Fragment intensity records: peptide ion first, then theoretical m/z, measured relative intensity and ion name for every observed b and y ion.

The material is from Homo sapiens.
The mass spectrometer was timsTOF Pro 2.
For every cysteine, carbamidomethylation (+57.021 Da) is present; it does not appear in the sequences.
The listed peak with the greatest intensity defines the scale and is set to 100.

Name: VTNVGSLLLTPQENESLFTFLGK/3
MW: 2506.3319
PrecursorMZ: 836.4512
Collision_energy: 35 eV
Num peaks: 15
414.235 75 b4
464.287 49 y4
558.288 59 b6
642.827 67 y11^2+
671.372 56 b7
755.383 74 y13^2+
784.456 25 b8
805.907 68 y14^2+
825.487 100 y7
897.540 51 b9
912.519 65 y8
998.588 82 b10
1204.639 25 y22^2+
1284.647 52 y11
1509.758 50 y13

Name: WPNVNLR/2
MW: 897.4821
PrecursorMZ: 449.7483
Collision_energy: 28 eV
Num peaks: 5
288.203 89 y2
402.246 60 y3
501.314 88 y4
615.357 100 y5
712.410 50 y6

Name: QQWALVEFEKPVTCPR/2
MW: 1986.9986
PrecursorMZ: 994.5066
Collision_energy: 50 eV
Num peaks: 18
257.124 71 b2
432.202 71 y3
443.204 78 b3
514.241 73 b4
533.250 58 y4
627.325 54 b5
726.393 65 b6
729.371 100 y6
855.436 76 b7
857.466 90 y7
986.509 74 y8
1002.504 45 b8
1133.577 33 y9
1259.642 37 b10
1262.620 42 y10
1361.688 29 y11
1474.772 35 y12
1545.809 29 y13

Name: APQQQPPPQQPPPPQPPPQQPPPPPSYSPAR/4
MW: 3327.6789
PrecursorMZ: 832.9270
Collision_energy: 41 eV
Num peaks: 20
297.156 47 b3
486.251 100 y9^2+
534.777 80 y10^2+
553.273 79 b5
583.304 47 y11^2+
650.326 34 b6
680.336 21 y6
777.389 39 y7
808.415 11 y15^2+
856.941 58 y16^2+
874.442 30 y8
971.495 45 y9
972.490 10 b9
1066.550 34 y20^2+
1068.547 18 y10
1100.548 44 b10
1165.600 35 y11
1293.659 26 y12
1294.654 24 b12
1616.818 4 b15

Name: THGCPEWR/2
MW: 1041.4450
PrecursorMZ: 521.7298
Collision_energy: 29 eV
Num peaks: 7
296.135 30 b3
361.198 36 y2
587.294 54 y4
682.261 36 b6
747.324 24 y5
804.346 100 y6
941.405 41 y7

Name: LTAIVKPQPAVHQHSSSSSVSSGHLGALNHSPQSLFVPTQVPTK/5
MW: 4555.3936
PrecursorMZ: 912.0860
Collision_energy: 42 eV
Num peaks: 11
345.213 100 y3
399.260 33 b4
572.340 33 y5
626.424 54 b6
692.409 21 b13^2+
770.441 53 y7
851.535 39 b8
869.509 21 y8
982.534 34 y18^2+
1011.044 30 y19^2+
1016.578 14 y9

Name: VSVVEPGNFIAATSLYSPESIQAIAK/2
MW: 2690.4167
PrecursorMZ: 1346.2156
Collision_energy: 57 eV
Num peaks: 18
331.234 88 y3
385.245 69 b4
402.271 65 y4
514.287 100 b5
530.330 93 y5
643.414 70 y6
782.404 58 b8
929.473 48 b9
956.541 66 y9
1042.557 81 b10
1043.573 54 y10
1113.594 59 b11
1184.631 44 b12
1206.636 85 y11
1319.721 62 y12
1372.711 23 b14
1406.753 63 y13
1485.795 25 b15

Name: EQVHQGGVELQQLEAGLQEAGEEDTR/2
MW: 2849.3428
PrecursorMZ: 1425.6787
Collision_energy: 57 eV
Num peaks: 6
622.294 57 b5
706.300 100 y6
1147.523 69 y10
1205.591 51 b11
1275.581 47 y12
1517.708 31 y14

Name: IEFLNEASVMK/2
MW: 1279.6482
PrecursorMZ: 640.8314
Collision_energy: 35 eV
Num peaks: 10
278.153 31 y2
390.202 49 b3
535.291 40 y5
664.333 53 y6
746.372 53 b6
778.376 66 y7
891.460 78 y8
1038.529 100 y9
1134.550 52 b10
1167.571 44 y10

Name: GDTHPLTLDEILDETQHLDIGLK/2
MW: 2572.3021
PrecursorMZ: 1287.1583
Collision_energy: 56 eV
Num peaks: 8
317.218 79 y3
411.162 95 b4
430.302 49 y4
621.299 46 b6
795.472 50 y7
1079.500 100 b10
1153.621 21 y10
1192.584 70 b11

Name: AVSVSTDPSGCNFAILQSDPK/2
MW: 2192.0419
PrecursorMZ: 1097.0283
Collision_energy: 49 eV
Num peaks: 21
244.166 56 y2
444.245 18 b5
446.225 64 y4
545.293 31 b6
574.283 14 y5
660.320 100 b7
687.367 80 y6
757.373 37 b8
800.451 67 y7
844.405 48 b9
871.488 71 y8
901.426 16 b10
1018.557 31 y9
1061.457 41 b11
1132.600 32 y10
1349.652 61 y12
1393.605 32 b14
1436.684 45 y13
1506.689 23 b15
1533.737 14 y14
1648.764 10 y15

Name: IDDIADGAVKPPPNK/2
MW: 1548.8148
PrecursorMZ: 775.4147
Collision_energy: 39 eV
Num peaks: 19
344.145 28 b3
358.208 18 y3
455.261 19 y4
457.229 27 b4
528.266 21 b5
552.314 100 y5
643.293 23 b6
680.409 35 y6
771.352 27 b8
779.477 22 y7
850.515 18 y8
870.420 13 b9
907.536 30 y9
998.515 19 b10
1022.563 23 y10
1093.600 41 y11
1095.568 19 b11
1192.621 18 b12
1436.738 12 y14